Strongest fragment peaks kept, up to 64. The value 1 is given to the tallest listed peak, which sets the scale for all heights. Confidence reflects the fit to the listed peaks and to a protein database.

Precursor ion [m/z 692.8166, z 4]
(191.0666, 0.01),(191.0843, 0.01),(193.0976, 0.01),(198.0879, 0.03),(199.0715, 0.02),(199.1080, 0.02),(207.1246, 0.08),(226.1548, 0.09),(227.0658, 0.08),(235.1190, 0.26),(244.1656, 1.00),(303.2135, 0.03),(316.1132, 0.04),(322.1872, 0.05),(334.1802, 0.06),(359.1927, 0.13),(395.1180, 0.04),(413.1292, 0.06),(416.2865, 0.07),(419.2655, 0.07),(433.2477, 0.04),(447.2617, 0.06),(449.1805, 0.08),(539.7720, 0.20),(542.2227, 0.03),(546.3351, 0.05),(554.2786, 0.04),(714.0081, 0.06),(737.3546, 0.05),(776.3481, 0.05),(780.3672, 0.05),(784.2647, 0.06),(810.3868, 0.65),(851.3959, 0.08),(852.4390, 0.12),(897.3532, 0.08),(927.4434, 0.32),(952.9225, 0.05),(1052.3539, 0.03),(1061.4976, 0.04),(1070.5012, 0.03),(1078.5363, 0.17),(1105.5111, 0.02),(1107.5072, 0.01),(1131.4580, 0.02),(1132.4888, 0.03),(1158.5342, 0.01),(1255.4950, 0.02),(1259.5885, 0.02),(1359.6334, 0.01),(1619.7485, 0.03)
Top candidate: QDGEEADGIPHPYGSHPENLANHQR
Confidence: fairly confident
Monoisotopic mass: 2767.2335 Da; Precursor mass error: +1.4 ppm; Matched intensity: 51%; Bonds covered: 8 of 24; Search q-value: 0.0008; Residues the ladder does not order: Q1-E4, A6-I9, P10-H11, P12-Y13, G14-H16, P17-E18, N19-A21, N22-R25
Annotated peaks: y4 at 554.2786 | y7 at 852.4390 | y9 at 1078.5363 | y9(2+) at 539.7720 | y12 at 1359.6334 | y14 at 1619.7485 | y14(2+) at 810.3868 | y16(2+) at 927.4434 | y20(2+) at 1105.5111 | y20(3+) at 737.3546 | y21(3+) at 780.3672 | y9-17 at 1061.4976 | b2-17 at 227.0658 | b4-17 at 413.1292 | b8-18 at 784.2647 | b9-18 at 897.3532 | b11-18 at 1131.4580 | PH-28 internal at 207.1246 | PH internal at 235.1190 | GEE internal at 316.1132

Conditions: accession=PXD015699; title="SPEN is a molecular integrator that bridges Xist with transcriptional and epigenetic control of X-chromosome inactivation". Derived from Mus musculus. Conditions of this sample: material: nuclear extract; extract: GFP-trap immunoprecipitate. Proteins were digested with trypsin. The spectra come from Q Exactive HF-X, and fragmentation was by HCD.